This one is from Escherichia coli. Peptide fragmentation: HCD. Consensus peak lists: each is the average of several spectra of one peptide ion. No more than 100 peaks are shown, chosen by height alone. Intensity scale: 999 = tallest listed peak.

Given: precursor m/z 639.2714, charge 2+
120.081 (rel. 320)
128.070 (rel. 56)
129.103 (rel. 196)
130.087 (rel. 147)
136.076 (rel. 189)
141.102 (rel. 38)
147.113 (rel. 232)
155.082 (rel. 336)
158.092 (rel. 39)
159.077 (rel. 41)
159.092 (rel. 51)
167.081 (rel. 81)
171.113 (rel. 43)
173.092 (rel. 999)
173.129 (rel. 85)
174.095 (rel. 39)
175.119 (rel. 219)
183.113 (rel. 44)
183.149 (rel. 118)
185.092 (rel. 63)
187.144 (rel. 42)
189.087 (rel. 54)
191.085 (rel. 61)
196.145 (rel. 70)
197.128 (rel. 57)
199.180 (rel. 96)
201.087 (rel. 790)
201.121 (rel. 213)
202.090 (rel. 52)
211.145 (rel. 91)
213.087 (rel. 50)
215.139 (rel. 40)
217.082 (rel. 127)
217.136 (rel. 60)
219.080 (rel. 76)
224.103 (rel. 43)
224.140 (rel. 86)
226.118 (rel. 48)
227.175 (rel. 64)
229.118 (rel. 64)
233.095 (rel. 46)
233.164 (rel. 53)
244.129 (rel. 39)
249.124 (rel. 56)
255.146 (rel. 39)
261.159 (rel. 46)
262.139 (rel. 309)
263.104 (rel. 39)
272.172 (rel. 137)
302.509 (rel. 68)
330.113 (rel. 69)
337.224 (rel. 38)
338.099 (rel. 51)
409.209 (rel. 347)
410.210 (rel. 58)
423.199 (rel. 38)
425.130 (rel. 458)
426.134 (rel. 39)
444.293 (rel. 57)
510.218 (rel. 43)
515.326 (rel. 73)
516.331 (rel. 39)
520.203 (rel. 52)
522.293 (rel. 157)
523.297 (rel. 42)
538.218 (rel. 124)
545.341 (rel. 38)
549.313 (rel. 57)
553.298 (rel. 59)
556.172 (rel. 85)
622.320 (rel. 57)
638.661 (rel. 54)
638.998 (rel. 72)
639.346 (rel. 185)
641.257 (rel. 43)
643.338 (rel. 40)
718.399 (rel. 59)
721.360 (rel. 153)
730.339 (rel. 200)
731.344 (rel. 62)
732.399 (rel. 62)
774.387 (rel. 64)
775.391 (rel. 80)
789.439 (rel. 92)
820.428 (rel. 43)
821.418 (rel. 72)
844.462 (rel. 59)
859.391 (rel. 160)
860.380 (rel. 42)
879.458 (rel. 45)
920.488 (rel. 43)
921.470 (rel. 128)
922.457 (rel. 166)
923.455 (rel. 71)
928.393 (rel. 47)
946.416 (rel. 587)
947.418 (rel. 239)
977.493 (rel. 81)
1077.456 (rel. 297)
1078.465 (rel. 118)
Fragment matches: 147.113 y1 +K, 262.139 y2 +D, 409.209 y3 +F, 522.293 y4 +L, 730.339 y5 +Y(+44.99), 859.391 y6 +E, 946.416 y7 +S, 1077.456 y8 +M, 201.087 b2 +AE, 129.103 y1-H2O, 130.087 y1-NH3, 244.129 y2-H2O, 173.092 a2, 189.087 internal SE-CO, 191.085 internal MS-CO, 217.082 internal SE, 219.080 internal MS, 233.164 internal LF-CO, 261.159 internal LF, 263.104 internal FD, 338.099 internal EY(+44.99), 425.130 internal SEY(+44.99), 538.218 internal SEY(+44.99)L, 556.172 internal MSEY(+44.99), 120.081 imm. F, 136.076 imm. Y, 174.095 a2 iso1, 202.090 b2 iso1, 410.210 y3 iso1, 426.134 internal SEY(+44.99) iso1, 523.297 y4 iso1, 731.344 y5 iso1, 860.380 y6 iso1, 947.418 y7 iso1, 1078.465 y8 iso1
Top hit: AEMSEY(+44.99)LFDK
Match probability: 99%
Modified residues: nitration on Y6
Calculated mass: 1276.5282 Da
Explained intensity: 58%
Bonds covered: 8 of 9